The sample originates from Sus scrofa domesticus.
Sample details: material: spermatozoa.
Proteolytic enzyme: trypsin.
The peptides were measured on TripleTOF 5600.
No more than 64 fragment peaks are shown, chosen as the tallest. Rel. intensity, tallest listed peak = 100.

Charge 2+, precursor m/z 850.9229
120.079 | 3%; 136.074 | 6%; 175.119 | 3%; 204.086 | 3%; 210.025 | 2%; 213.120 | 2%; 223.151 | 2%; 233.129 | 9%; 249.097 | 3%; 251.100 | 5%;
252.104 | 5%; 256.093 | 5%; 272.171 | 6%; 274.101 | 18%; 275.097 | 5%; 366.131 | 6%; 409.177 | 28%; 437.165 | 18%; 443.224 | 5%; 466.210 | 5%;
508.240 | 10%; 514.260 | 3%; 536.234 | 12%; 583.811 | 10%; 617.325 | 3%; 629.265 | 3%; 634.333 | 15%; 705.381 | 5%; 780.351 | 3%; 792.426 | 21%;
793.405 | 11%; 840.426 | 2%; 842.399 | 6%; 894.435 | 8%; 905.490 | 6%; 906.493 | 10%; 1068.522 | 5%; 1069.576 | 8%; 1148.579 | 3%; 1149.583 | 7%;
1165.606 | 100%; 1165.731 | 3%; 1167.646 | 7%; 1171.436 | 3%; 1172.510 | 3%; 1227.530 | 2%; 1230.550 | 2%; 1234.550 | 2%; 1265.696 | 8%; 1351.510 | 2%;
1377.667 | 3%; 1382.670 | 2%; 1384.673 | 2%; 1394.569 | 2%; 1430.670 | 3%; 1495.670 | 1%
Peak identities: 175.119 (y1), 272.171 (y2), 634.333 (y5), 705.381 (y6), 792.426 (y7), 905.490 (y8), 1165.606 (y10), 274.101 (b3), 437.165 (b4), 536.234 (b5), 617.325 (y5-NH3), 1148.579 (y10-NH3), 256.093 (b3-H2O), 508.240 (a5), 842.399 (prec-NH3^2), 366.131 (int. SDY), 136.074 (imm(Y))
Ranked matches: {"ASDYVPYLSAPQHPR": "99%"}
PTMs: none
Monoisotopic mass: 1699.8318 Da
Matched intensity: 55%
Cleavages seen: 9 of 14
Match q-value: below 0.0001
Residues the ladder does not order: A1-D3, P6-Y7, P11-H13